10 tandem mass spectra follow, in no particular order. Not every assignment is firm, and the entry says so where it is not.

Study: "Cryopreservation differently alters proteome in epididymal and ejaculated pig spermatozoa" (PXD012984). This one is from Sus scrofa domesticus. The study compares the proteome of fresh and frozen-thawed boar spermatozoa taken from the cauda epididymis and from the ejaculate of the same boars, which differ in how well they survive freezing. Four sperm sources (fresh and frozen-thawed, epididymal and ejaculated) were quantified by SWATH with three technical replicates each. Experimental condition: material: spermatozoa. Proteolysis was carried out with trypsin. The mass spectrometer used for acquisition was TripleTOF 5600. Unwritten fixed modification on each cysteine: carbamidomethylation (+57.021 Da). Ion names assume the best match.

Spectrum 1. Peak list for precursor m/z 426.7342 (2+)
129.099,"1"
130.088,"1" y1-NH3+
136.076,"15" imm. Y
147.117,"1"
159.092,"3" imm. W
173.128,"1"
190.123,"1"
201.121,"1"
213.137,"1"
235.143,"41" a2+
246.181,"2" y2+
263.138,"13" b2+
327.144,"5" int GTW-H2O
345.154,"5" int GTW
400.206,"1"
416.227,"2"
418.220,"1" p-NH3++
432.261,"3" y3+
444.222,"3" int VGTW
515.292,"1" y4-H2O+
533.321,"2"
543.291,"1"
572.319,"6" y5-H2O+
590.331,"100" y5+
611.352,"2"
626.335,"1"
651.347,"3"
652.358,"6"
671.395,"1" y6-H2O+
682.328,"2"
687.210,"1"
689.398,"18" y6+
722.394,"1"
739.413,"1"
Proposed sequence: YVGTWVK - tentative, 55%; else something else - tentative, 45%

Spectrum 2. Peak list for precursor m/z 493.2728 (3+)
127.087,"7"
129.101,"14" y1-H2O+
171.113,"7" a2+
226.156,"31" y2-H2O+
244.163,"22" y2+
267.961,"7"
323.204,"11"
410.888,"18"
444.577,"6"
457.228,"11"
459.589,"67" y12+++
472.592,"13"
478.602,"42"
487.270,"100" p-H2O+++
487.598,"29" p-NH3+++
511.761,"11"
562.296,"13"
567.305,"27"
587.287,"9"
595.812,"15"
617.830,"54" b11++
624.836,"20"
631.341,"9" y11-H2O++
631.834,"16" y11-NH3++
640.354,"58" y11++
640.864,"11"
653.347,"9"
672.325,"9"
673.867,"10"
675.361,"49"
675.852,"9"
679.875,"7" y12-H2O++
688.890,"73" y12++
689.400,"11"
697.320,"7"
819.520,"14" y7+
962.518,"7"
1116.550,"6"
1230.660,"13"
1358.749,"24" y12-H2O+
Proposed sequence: TPGCSRPRPPKPK - good, 85%; else something else - speculative, 15%
Modifications: only the fixed ones
Share of listed intensity explained: 60%

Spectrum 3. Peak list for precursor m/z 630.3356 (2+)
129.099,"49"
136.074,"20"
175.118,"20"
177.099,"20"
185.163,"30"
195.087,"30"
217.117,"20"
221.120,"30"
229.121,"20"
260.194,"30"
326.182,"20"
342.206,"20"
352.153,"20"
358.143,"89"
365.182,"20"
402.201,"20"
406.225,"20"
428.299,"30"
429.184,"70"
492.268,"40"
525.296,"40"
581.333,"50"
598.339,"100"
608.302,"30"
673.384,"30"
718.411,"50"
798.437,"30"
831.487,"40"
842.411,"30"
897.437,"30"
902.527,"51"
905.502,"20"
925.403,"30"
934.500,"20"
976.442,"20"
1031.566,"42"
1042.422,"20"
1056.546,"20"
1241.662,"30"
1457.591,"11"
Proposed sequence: no confident match

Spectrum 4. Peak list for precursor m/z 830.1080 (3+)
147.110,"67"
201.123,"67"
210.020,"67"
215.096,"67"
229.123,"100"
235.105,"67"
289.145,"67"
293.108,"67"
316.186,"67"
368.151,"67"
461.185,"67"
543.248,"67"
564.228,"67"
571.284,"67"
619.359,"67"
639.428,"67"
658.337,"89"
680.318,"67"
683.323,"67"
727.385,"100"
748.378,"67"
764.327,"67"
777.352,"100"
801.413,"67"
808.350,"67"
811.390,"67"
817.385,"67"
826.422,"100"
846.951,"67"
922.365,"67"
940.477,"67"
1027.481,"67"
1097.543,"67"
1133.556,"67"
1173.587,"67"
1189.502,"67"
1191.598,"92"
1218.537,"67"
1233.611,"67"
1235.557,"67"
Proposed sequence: no peptide assigned

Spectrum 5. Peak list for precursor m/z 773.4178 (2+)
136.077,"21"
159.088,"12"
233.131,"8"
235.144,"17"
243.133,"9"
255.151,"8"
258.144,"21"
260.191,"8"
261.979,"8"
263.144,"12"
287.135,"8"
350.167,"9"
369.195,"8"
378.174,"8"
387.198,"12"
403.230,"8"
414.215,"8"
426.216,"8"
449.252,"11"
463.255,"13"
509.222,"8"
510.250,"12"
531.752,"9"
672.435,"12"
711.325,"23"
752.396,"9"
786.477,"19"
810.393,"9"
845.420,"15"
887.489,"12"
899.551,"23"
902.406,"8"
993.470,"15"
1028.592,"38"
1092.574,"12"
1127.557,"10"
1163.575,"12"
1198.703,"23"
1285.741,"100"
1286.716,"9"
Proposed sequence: no reliable match

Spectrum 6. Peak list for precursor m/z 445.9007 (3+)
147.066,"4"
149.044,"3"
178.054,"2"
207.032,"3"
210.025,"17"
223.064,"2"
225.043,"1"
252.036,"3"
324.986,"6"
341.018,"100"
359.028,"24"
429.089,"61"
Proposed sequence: not identified

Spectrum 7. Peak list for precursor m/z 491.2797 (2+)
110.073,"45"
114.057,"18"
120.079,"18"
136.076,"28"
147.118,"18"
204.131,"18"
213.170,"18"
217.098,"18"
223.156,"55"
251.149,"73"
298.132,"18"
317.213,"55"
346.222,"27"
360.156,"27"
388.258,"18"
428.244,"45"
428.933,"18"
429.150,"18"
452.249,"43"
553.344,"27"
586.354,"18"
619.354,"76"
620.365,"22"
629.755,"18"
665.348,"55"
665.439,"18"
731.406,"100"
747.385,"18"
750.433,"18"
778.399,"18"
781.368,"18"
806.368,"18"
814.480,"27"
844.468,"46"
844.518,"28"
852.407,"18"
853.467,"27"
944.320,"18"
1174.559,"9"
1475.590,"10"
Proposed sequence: unassigned

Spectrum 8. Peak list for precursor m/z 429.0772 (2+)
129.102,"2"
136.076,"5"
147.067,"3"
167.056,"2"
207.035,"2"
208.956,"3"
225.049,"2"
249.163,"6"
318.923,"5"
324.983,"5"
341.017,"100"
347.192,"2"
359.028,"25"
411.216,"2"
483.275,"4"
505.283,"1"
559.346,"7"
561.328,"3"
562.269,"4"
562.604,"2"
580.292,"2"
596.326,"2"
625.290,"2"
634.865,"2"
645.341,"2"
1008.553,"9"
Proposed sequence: not identified

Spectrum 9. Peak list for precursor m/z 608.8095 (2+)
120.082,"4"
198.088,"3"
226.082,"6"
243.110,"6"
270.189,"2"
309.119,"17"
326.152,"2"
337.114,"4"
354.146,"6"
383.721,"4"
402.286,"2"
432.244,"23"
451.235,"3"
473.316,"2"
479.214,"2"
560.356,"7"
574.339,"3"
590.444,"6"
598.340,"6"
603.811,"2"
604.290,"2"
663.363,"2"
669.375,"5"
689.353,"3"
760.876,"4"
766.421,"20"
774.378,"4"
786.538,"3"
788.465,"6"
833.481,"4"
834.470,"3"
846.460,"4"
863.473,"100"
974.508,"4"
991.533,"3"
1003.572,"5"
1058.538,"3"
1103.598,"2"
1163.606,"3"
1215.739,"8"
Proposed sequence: unknown

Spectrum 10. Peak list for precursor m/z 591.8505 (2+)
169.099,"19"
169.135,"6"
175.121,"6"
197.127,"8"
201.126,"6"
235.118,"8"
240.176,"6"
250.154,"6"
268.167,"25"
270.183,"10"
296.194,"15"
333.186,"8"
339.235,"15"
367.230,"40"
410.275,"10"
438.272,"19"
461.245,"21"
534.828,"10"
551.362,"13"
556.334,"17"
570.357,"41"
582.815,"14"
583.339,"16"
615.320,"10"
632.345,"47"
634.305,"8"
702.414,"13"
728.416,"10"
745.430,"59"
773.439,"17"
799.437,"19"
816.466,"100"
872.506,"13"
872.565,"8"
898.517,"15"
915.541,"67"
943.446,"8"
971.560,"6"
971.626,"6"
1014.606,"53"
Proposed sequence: unknown